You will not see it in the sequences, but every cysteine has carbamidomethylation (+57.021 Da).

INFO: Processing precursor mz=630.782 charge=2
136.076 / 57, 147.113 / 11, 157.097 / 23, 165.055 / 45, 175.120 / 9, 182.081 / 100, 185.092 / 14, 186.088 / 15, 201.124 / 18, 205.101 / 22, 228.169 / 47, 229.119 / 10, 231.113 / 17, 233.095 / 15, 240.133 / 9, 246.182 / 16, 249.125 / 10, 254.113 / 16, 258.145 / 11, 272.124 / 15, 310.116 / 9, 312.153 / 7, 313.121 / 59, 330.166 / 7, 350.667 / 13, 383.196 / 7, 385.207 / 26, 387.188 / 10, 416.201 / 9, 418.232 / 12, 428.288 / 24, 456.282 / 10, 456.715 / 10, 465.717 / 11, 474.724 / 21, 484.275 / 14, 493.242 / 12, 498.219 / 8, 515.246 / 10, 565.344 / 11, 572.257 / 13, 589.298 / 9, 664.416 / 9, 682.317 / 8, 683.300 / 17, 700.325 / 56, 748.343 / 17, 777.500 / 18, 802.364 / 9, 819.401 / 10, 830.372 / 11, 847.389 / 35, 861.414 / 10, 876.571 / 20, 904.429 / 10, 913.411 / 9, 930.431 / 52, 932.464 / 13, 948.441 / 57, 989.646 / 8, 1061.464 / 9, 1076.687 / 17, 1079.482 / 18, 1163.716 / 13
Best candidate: KEEQGQFTMY
Confidence in the match: 99%
Formula: C55H81N13O19S; Theoretical neutral mass: 1259.5492 Da; Bonds covered: 7 of 9; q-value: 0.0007; Source protein: Lipocalin 2 (LCN2, A0A9L0SLH9); Specificity: one end was not made by the enzyme; Residues whose order the peaks leave open: K1-E2, G5-Q6
Annotation: 136.076 is Y immonium, 182.081 is y1, 186.088 is int. QG, 205.101 is int. TM-CO, 231.113 is int. FT-H2O, 233.095 is int. TM, 240.133 is b2-H2O, 249.125 is int. FT, 258.145 is b2, 313.121 is y2, 350.667 is b6++, 387.188 is b3, 465.717 is b8-H2O++, 474.724 is b8++, 498.219 is b4-NH3, 515.246 is b4, 682.317 is b6-H2O, 683.300 is b6-NH3, 700.325 is b6, 819.401 is a7, 830.372 is b7-NH3, 847.389 is b7, 930.431 is b8-H2O, 948.441 is b8, 1061.464 is b9-H2O, 1079.482 is b9

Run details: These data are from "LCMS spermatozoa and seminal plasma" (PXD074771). Organism: Equus caballus. Recorded for this sample: material: spermatozoa (semen pellet). Peptides were generated by digestion with trypsin. Acquired on Q Exactive HF with HCD.